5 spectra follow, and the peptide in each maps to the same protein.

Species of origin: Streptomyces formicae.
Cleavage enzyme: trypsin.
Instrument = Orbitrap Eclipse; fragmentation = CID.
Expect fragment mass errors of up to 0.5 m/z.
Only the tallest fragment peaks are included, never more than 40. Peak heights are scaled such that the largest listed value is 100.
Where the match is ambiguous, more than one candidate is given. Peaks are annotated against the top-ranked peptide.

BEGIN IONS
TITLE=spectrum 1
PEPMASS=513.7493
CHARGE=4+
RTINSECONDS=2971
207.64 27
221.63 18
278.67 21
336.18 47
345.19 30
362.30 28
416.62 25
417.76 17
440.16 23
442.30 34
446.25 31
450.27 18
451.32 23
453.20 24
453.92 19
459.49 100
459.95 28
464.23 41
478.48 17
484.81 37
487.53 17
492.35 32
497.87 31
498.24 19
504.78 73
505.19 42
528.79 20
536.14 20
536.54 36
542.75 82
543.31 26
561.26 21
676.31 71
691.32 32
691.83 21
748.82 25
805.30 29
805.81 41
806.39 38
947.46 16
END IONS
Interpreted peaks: 345.19 (y3+ +IGR), 446.25 (y4+ +T), 561.26 (y5+ +D), 676.31 (y6+ +D), 805.30 (y7+ +E), 484.81 (y8++ +Y), 691.32 (y11++ +YIH), 748.82 (y12++ +D), 805.81 (y13++ +N), 442.30 (b1+ +(tmtpro)-H), 221.63 (b1++), 278.67 (b2++ +N), 336.18 (b3++ +D), 947.46 (b5+ +YI), 542.75 (b6++ +H), 416.62 (b7+++ +Y), 497.87 (b9+++ +ED), 536.54 (b10+++ +D), 543.31 (y5-H2O+)
Peptide candidates:
  (tmtpro)-HNDYIHYEDDTIGR (prob. 99%)

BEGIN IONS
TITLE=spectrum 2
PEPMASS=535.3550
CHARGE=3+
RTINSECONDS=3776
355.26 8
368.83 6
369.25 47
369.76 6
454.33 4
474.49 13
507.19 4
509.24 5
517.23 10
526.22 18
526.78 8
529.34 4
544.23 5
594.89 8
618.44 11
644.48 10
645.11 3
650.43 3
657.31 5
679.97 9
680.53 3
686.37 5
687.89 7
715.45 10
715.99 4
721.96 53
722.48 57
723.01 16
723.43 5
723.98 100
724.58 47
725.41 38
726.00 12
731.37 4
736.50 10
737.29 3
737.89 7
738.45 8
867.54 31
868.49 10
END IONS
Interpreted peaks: 544.23 (y6+), 657.31 (y7+ +L), 867.54 (y9+ +PL), 369.25 (b1++ +(tmtpro)-K(tmtpro)), 474.49 (b3++ +PL), 594.89 (b6++ +LGA), 644.48 (b7++ +V), 679.97 (b8++ +A), 715.45 (b9++ +A), 868.49 (y9+ isotope)
Peptide candidates:
  (tmtpro)-K(tmtpro)PLLGAVAAR (prob. 99%)

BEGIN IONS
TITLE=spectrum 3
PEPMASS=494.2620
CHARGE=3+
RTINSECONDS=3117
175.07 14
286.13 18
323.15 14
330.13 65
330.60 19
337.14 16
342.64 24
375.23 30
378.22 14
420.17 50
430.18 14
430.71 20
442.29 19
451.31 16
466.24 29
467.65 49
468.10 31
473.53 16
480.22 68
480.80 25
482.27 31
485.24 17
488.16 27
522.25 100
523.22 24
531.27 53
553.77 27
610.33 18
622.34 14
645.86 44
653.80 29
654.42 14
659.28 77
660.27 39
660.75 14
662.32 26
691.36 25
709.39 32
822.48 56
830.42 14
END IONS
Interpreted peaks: 175.07 (y1+ +R), 375.23 (y3+ +AE), 522.25 (y4+ +F), 659.28 (y5+ +H), 330.13 (y5++), 430.71 (y7++ +SL), 531.27 (y9++ +TT), 420.17 (b1+ +(tmtpro)-D), 622.34 (b3+ +TT), 709.39 (b4+ +S), 822.48 (b5+ +L), 480.22 (b6++ +H), 553.77 (b7++ +F), 653.80 (b9++ +AE), 286.13 (y2-H2O+), 691.36 (b4-H2O+), 523.22 (y4+ isotope), 660.27 (y5+ isotope)
Peptide candidates:
  (tmtpro)-DTTSLHFAER (prob. 99%)

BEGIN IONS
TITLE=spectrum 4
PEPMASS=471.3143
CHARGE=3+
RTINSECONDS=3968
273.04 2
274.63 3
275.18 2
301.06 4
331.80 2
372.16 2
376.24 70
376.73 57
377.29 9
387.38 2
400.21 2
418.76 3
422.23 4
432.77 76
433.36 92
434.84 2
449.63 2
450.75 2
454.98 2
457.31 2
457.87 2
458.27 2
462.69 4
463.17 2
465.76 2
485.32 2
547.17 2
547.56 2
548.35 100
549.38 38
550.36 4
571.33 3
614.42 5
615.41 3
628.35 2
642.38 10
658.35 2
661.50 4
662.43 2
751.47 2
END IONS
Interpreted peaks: 548.35 (y2+ +PK(tmtpro)), 661.50 (y3+ +I), 614.42 (b3+ +(tmtpro)-IPV), 751.47 (b4+ +H), 376.24 (b4++), 432.77 (b5++ +I), 549.38 (y2+ isotope), 615.41 (b3+ isotope), 662.43 (y3+ isotope)
Peptide candidates:
  (tmtpro)-IPVHIPK(tmtpro) (prob. 98%)

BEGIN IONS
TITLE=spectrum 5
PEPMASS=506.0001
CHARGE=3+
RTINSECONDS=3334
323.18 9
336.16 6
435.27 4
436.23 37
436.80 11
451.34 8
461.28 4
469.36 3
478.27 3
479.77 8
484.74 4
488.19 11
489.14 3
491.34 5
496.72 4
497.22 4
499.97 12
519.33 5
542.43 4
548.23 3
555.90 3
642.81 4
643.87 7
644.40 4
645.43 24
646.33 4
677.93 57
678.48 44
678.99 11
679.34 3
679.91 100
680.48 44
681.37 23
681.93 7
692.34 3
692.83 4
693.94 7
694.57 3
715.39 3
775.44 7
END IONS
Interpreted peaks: 451.34 (y1+ +K(tmtpro)), 548.23 (y2+ +P), 645.43 (y3+ +P), 323.18 (y3++), 555.90 (y7++), 519.33 (b2+ +(tmtpro)-TL), 715.39 (b4+ +PV), 436.23 (b5++ +R), 491.34 (a2+), 646.33 (y3+ isotope)
Peptide candidates:
  (tmtpro)-TLPVRPPK(tmtpro) (prob. 99%)

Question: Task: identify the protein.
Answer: Phytanoyl-CoA dioxygenase (KY5_6720, A0A291QJJ7).

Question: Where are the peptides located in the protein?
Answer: TLPVRPPK (63-70), HNDYIHYEDDTIGR (84-97), KPLLGAVAAR (101-110), DTTSLHFAER (188-197), IPVHIPK (220-226).

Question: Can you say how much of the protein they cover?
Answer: Of the 305 residues in the protein, the peptides cover 49, or 16%.